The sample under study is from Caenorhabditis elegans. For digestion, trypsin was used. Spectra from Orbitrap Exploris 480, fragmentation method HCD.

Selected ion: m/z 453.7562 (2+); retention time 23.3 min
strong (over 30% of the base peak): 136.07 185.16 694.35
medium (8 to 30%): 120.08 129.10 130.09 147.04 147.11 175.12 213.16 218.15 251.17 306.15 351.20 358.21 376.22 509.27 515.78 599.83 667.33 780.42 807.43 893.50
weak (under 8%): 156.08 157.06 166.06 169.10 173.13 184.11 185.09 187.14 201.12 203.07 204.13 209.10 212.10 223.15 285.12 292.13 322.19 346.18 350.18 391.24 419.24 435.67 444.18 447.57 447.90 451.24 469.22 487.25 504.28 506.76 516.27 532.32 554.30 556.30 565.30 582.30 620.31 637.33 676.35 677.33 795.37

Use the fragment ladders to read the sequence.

The neutral mass calculated from the precursor m/z 453.7562 and charge 2+ is 905.498 Da.

The y series goes from the C-terminus, and its starting value is water plus a proton (19.018):
y1 147.11: +128.09 = K
y2 204.13: +57.02 = G
y3 351.20: +147.07 = F
y5 509.27: +158.07 = a gap, perhaps A + S, or G + T
y6 637.33: +128.06 = Q
y7 694.35: +57.02 = G
y8 807.43: +113.08 = L/I
Interval from the last y ion to the full peptide (MH+): 99.08 = V

Together the steps give VLGQ{158.07}FGK, with each open stretch written as its mass. L = Leu or Ile.

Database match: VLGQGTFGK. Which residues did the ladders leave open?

The gap of 158.07 is GT, calculated 158.069.
Its calculated mass is 905.497 Da, and the precursor gives 905.498.

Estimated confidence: 99%
Fragment ions: 147.11 y1 +K, 204.13 y2 +G, 351.20 y3 +F, 509.27 y5 +GT, 637.33 y6 +Q, 694.35 y7 +G, 807.43 y8 +L, 213.16 b2 +VL, 129.10 y1-H2O, 130.09 y1-NH3, 620.31 y6-NH3, 676.35 y7-H2O, 677.33 y7-NH3, 185.16 a2, 120.08 immonium F